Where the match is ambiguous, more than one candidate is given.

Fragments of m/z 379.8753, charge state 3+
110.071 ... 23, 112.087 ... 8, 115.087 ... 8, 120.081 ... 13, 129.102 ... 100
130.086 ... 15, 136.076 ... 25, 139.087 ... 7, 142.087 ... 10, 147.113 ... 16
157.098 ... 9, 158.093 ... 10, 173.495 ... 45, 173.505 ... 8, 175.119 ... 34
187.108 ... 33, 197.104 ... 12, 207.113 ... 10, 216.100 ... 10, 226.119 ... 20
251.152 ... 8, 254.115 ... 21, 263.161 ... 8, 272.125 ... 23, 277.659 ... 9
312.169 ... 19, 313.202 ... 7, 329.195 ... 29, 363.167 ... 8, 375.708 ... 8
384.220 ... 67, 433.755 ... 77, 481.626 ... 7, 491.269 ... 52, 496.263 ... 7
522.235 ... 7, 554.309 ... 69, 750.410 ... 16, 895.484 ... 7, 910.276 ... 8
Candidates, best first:
1) [Formyl]-KDVGRPQPGR (prob. 90%)
Mods: formylation on the N-terminus; Mass error: -0.9 ppm; Intensity explained: 66%; Backbone bonds with an ion: 6 of 9; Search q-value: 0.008; From protein: Transgelin-2 (TAGLN2, P37802); Protein positions: 40-49; Neutral mass: 1136.604 Da
Marked peaks: 112.087: Imm-R-NH3 | 129.102: a1 | 157.098: b1 | 158.093: y1-NH3 | 175.119: y1 | 226.119: internal-PQ | 254.115: b2-H2O | 272.125: b2 | 277.659: y5++ | 312.169: y3-NH3 | 313.202: internal-VGR | 329.195: y3 | 375.708: y7-NH3++ | 384.220: y7++ | 433.755: y8++ | 491.269: y9++ | 554.309: y5 | 750.410: y7-NH3

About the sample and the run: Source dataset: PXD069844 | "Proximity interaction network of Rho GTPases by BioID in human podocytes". In terms of species, the sample is from Homo sapiens. Doxycycline-induced BirA-Rho GTPase, 50 uM biotin 16 h, RIPA lysis, streptavidin pulldown, gel stacking band, trypsin digestion, nanoLC 3 h gradient, Orbitrap Fusion HCD, Mascot search. Conditions of this sample: material: immortalized podocytes, streptavidin pulldown; treatment: BioID bait Rac1; genotype: wild type. For digestion, trypsin was used. These spectra were measured on Orbitrap Fusion.